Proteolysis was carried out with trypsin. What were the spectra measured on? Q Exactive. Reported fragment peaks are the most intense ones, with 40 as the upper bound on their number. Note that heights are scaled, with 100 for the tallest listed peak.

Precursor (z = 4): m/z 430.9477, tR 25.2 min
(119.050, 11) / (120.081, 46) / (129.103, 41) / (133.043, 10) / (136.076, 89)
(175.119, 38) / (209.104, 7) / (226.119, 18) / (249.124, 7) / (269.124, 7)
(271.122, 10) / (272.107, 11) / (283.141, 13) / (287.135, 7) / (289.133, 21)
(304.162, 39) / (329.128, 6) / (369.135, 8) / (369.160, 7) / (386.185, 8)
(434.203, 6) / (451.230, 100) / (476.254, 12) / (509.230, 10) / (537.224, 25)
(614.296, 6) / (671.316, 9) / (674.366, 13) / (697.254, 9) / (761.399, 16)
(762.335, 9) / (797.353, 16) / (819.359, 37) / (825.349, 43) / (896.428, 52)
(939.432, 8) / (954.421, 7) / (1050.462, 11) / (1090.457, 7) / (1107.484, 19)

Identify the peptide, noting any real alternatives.
KC(+57.02)PAC(+57.02)AHPQGYFER
Certainty: 99%

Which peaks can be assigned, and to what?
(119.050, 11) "unknown" / (120.081, 46) "imm F" / (129.103, 41) "unknown" / (133.043, 10) "imm C(cam)" / (136.076, 89) "imm Y"
(175.119, 38) "y1" / (209.104, 7) "internal AH" / (226.119, 18) "y3²⁺" / (249.124, 7) "unknown" / (269.124, 7) "unknown"
(271.122, 10) "b2-H2O" / (272.107, 11) "b2-NH3" / (283.141, 13) "internal PQG" / (287.135, 7) "y2-NH3" / (289.133, 21) "b2"
(304.162, 39) "y2" / (329.128, 6) "internal C(+57.02)PA" / (369.135, 8) "internal C(+57.02)AH" / (369.160, 7) "b3-NH3" / (386.185, 8) "b3"
(434.203, 6) "y3-NH3" / (451.230, 100) "y3" / (476.254, 12) "unknown" / (509.230, 10) "unknown" / (537.224, 25) "internal PAC(+57.02)AH"
(614.296, 6) "y4" / (671.316, 9) "y5" / (674.366, 13) "unknown" / (697.254, 9) "unknown" / (761.399, 16) "unknown"
(762.335, 9) "unknown" / (797.353, 16) "a7" / (819.359, 37) "unknown" / (825.349, 43) "b7" / (896.428, 52) "y7"
(939.432, 8) "unknown" / (954.421, 7) "unknown" / (1050.462, 11) "b9" / (1090.457, 7) "b10-NH3" / (1107.484, 19) "b10"

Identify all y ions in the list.
y1, y2, y3, y4, y5 and y7.

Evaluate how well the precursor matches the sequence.
Theory gives m/z 430.9475; the error is then +0.4 ppm.